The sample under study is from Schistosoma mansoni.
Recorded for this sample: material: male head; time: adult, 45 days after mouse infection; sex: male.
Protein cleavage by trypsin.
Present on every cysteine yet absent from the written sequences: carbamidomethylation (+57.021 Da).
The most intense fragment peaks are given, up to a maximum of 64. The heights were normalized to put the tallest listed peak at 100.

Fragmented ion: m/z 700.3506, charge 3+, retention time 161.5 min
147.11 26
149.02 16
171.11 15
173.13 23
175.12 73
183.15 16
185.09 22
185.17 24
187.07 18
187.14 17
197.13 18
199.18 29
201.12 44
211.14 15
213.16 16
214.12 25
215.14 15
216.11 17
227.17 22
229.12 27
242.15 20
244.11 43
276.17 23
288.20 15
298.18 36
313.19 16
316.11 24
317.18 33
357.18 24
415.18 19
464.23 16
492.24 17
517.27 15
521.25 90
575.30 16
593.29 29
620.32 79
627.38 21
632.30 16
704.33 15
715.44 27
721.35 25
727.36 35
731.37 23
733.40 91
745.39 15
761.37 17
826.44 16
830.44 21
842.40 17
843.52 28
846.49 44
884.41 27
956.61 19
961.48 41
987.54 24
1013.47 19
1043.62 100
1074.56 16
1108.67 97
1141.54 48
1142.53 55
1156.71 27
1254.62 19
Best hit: FQIQDIIVEEYQTSETR, 90%
PTMs: none
Elemental formula: C92H143N23O33
Calculated monoisotopic mass: 2098.0219 Da
Error: +3.9 ppm
Share of listed intensity explained: 15%
Bonds covered: 10 of 16
Source protein: Spectrin beta chain (A0A3Q0KNV9)
Protein positions: 156-172
Measured neutral mass: 2098.030 Da
Order not fixed by the main ion series: F1-Q4, I7-E9, S14-E15
Fragment ions:
147.11 26 n/a
149.02 16 n/a
171.11 15 n/a
173.13 23 n/a
175.12 73 y1
183.15 16 n/a
185.09 22 n/a
185.17 24 n/a
187.07 18 n/a
187.14 17 n/a
197.13 18 n/a
199.18 29 n/a
201.12 44 n/a
211.14 15 n/a
213.16 16 n/a
214.12 25 n/a
215.14 15 n/a
216.11 17 n/a
227.17 22 n/a
229.12 27 n/a
242.15 20 n/a
244.11 43 n/a
276.17 23 y2
288.20 15 n/a
298.18 36 n/a
313.19 16 n/a
316.11 24 n/a
317.18 33 n/a
357.18 24 n/a
415.18 19 n/a
464.23 16 n/a
492.24 17 y4
517.27 15 b4
521.25 90 n/a
575.30 16 n/a
593.29 29 y5
620.32 79 n/a
627.38 21 n/a
632.30 16 b5
704.33 15 y6-NH3
715.44 27 n/a
721.35 25 y6
727.36 35 n/a
731.37 23 n/a
733.40 91 n/a
745.39 15 b6
761.37 17 n/a
826.44 16 n/a
830.44 21 n/a
842.40 17 n/a
843.52 28 n/a
846.49 44 n/a
884.41 27 y7
956.61 19 n/a
961.48 41 n/a
987.54 24 n/a
1013.47 19 y8
1043.62 100 n/a
1074.56 16 n/a
1108.67 97 n/a
1141.54 48 n/a
1142.53 55 n/a
1156.71 27 n/a
1254.62 19 n/a
Probably co-isolated: DAEVKPSDIGEIILVGGMTR [z=3] - 187.07 is b2; 316.11 is b3; 415.18 is b4; 464.23 is y4; 521.25 is y5; 620.32 is y6; 727.36 is b7; 733.40 is y7; 1141.54 is b11; 1254.62 is b12